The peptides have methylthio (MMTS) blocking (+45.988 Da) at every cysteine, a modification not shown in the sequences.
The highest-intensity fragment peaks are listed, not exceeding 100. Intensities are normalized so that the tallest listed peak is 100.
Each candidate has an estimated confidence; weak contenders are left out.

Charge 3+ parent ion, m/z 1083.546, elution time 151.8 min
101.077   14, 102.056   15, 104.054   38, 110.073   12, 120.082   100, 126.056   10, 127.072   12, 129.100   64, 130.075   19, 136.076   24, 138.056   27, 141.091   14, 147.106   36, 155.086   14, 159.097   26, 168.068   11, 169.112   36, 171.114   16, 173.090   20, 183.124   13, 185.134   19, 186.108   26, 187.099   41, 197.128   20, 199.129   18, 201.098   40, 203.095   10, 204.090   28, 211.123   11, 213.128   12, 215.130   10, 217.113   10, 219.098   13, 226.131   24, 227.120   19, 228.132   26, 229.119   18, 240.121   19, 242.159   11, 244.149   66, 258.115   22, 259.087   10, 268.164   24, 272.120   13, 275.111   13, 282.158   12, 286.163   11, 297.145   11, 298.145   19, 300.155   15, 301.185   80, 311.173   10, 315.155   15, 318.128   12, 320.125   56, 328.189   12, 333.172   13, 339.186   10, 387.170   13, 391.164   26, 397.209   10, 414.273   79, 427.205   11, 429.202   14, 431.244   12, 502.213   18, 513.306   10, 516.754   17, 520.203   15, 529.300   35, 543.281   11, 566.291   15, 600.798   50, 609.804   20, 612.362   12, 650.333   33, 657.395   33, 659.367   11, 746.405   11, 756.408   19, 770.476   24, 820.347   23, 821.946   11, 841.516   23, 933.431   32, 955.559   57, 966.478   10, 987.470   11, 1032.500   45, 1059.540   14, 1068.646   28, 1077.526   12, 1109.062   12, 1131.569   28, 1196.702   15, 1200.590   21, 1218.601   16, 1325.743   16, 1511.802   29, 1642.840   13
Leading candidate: DGFAEGKDLVVSVMSAMGEEQINALKDIGPK
Certainty: 99%
Modifications: none | Calculated mass: 3247.6105 Da | Backbone bonds with an ion: 21 of 30 | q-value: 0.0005 | Precursor neutral mass: 3247.616 Da | Order not shown by the fragments: D1-F3, G6-D8, M14-A16, G18-E19, G29-K31
Matched peaks: 102.056 is Imm-E, 104.054 is Imm-M, 120.082 is Imm-F, 171.114 is int. IG, 199.129 is y4-NH3 2+, 229.119 is int. DL, 268.164 is int. IGP, 301.185 is y3, 320.125 is b3, 328.189 is int. DLV, 391.164 is b4, 414.273 is y4, 516.754 is b10 2+, 520.203 is b5, 529.300 is y5, 566.291 is b11 2+, 600.798 is b12-H2O 2+, 609.804 is b12 2+, 650.333 is b13-H2O 2+, 657.395 is y6, 756.408 is y14 2+, 770.476 is y7, 820.347 is b8, 841.516 is y8, 933.431 is b9, 955.559 is y9, 966.478 is y18 2+, 1032.500 is b10, 1059.540 is y20 2+, 1068.646 is y10, 1109.062 is y21 2+, 1131.569 is b11, 1196.702 is y11, 1200.590 is b12-H2O, 1218.601 is b12, 1325.743 is y12, 1511.802 is y14, 1642.840 is y15

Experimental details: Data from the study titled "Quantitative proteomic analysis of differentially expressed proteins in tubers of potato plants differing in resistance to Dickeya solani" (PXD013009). Species of origin: Solanum tuberosum. Experimental condition: material: tuber tissue. Digestion of the proteins employed trypsin. Acquisition was done on Q Exactive.